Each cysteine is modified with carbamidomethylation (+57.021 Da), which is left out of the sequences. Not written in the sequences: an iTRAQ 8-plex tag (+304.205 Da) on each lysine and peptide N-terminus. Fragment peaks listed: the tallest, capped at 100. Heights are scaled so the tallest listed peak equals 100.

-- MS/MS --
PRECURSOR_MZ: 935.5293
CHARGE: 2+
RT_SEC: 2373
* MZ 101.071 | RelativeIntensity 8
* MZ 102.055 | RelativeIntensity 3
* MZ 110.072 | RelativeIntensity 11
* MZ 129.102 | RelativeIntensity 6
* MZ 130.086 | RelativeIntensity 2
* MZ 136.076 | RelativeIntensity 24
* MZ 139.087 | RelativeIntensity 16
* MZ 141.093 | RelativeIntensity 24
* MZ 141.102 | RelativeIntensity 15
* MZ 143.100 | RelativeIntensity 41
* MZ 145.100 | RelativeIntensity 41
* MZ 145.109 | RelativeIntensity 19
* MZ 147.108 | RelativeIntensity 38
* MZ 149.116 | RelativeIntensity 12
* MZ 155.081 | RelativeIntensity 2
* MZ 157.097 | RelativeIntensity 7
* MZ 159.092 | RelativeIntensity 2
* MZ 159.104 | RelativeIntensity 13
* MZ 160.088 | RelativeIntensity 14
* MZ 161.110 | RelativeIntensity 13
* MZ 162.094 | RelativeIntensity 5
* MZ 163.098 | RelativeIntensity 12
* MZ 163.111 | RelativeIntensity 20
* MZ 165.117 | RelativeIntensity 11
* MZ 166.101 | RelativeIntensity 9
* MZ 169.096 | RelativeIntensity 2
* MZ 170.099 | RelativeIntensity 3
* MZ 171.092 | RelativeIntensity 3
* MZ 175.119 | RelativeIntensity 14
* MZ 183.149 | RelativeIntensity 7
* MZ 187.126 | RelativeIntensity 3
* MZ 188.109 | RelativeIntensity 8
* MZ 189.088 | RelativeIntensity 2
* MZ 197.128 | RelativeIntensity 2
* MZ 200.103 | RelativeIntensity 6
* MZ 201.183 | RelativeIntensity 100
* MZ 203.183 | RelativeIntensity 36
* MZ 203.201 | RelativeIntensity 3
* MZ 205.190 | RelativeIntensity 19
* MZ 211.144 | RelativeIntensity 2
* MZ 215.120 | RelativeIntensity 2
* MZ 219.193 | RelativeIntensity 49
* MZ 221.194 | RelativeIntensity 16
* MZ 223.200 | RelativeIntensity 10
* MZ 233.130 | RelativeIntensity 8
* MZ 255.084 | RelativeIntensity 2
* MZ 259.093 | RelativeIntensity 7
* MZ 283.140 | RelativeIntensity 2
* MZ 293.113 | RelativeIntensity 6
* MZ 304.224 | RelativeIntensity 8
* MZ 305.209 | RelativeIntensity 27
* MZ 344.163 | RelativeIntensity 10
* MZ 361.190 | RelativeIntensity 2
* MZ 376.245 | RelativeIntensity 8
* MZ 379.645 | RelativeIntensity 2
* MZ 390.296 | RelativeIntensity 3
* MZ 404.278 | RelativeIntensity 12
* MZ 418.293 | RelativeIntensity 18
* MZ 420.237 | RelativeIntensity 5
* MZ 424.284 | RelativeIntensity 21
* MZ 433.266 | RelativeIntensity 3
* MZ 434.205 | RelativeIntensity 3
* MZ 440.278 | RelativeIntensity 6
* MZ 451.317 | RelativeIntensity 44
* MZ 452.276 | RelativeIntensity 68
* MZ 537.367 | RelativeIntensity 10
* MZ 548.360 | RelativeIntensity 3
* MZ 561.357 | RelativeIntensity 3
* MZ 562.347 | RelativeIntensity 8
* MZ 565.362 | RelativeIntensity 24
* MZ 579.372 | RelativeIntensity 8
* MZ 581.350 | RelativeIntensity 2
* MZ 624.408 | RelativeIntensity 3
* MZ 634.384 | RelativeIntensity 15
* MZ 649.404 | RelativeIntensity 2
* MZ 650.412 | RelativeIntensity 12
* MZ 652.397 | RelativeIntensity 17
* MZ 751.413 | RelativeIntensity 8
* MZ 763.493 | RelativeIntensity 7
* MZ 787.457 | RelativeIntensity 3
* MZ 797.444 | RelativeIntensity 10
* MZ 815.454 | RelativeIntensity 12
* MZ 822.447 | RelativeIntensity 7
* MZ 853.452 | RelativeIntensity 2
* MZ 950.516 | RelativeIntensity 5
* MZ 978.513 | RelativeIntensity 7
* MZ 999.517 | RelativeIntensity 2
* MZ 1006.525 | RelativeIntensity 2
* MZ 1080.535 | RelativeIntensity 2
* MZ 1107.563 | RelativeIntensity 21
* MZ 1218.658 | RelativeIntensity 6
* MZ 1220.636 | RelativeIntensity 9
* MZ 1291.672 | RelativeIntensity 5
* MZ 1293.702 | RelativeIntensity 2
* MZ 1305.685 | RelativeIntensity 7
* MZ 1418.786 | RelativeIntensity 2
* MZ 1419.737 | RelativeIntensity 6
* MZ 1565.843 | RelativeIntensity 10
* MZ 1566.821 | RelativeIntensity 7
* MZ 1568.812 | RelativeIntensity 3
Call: FLSYYELAQK
Assignment confidence: almost certain, 99%
Other contenders: nothing close
Chemical formula: C75[13C]14H136N18[15N]2O23
Calculated monoisotopic mass: 1869.0498 Da
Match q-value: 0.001
Measured neutral mass: 1869.044 Da
Order taken from the database: none
Ions assigned:
- b1, 452.276
- y1, 451.317
- intact tag, 305.209
- b2, 565.362
- Imm-Y, 136.076
- a1, 424.284
- b6, 1107.563
- b3, 652.397
- b3-H2O, 634.384
- y3, 650.412
- b4, 815.454
- b4-H2O, 797.444
- a2, 537.367
- b7, 1220.636
- y2, 579.372
- Imm-Q, 101.071
- y2-NH3, 562.347
- b5, 978.513
- y4, 763.493
- y8, 1305.685
- y7, 1218.658
- b9, 1419.737
- a5, 950.516
- b8, 1291.672
- Imm-E, 102.055
- a4, 787.457
- a3, 624.408
- y9, 1418.786

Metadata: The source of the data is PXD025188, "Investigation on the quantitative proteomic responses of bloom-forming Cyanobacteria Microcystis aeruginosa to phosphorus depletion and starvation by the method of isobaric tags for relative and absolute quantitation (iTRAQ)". This one is from Microcystis aeruginosa. The sample: strain: FACHB-905; material: cells; medium: BG-11 with varied phosphorus; time: 7 days; mixed conditions: phosphorus 5.4 mg/L (2 replicates), 0.054 mg/L (3 replicates), 0 mg/L (3 replicates); fraction: SCX fraction 6. For digestion, trypsin was used. The peptide ions were fragmented by HCD; the mass spectrometer was Q Exactive HF.